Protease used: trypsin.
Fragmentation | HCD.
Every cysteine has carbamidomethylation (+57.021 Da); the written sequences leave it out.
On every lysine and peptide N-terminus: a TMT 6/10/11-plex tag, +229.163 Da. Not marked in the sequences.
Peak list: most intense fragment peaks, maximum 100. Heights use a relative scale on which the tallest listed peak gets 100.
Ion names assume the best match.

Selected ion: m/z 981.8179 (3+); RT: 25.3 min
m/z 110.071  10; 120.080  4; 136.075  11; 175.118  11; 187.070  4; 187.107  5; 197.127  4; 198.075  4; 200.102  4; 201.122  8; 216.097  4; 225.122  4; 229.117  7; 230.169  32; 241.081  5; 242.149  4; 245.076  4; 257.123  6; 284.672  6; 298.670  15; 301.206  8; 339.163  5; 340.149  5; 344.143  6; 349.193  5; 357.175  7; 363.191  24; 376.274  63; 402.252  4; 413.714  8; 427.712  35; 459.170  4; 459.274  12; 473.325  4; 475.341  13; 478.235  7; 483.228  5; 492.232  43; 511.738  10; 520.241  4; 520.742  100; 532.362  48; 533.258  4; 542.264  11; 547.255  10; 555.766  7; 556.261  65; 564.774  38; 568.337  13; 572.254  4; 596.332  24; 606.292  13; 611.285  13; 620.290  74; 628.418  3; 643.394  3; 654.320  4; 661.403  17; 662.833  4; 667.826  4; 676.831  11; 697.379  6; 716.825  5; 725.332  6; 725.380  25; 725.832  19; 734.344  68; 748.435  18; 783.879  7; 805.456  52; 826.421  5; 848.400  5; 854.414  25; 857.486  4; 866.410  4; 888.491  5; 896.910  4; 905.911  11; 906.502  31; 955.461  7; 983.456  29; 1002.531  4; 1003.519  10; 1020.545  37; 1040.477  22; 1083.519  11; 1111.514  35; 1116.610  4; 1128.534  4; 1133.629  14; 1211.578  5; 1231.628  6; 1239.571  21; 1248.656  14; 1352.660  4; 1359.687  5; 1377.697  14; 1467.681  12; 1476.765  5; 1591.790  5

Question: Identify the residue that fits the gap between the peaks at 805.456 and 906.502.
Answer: A difference of 101.046 is observed; it matches threonine (T), residue mass 101.048.

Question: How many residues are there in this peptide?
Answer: Number of residues: 24.

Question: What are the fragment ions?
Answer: y1 = 376.27, y2 = 475.34, y3 = 532.36, y4 = 661.40, y5 = 748.44, y6 = 805.46, y7 = 906.50, y8 = 1020.55, y9 = 1133.63, y10 = 1248.66, y11 = 1377.70, y12 = 1476.77, y13 = 1591.79, b1 = 301.21, b2 = 402.25, b3 = 459.27, b4 = 596.33, b4 2+ = 298.67, b5 = 725.38, b5 2+ = 363.19, b6 = 854.41, b6 2+ = 427.71, b7 = 983.46, b7 2+ = 492.23, b8 = 1040.48, b8 2+ = 520.74, b9 = 1111.51, b9 2+ = 556.26, b10 = 1239.57, b10 2+ = 620.29, b11 = 1352.66, b11 2+ = 676.83, b12 = 1467.68, b12 2+ = 734.34, b13 2+ = 783.88, b14 2+ = 848.40, b15 2+ = 905.91, y4-H2O = 643.39, y7-H2O = 888.49, y8-H2O = 1002.53, y8-NH3 = 1003.52, y9-NH3 = 1116.61, y10-NH3 = 1231.63, y11-H2O = 1359.69, b7-H2O 2+ = 483.23, b8-H2O 2+ = 511.74, b9-H2O 2+ = 547.26, b10-H2O 2+ = 611.29, b11-H2O 2+ = 667.83, b12-NH3 2+ = 725.83, b15-H2O 2+ = 896.91, a4 = 568.34, a5 = 697.38, a6 = 826.42, a7 = 955.46, a9 = 1083.52, a10 = 1211.58, EG internal = 187.07, AQ internal = 200.10, LD-CO internal = 201.12, NT internal = 216.10, LD internal = 229.12, QL internal = 242.15, ED internal = 245.08, GAQ internal = 257.12, DVE internal = 344.14, QLD internal = 357.18, DVED internal = 459.17, imm H = 110.07, whole tag = 230.17

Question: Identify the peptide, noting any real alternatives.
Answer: ATGHEEEGAQLDVEDLNTGSEGVK, almost certain, 99%

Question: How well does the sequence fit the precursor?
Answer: The error is -6.5 ppm relative to the theoretical m/z of 981.8243.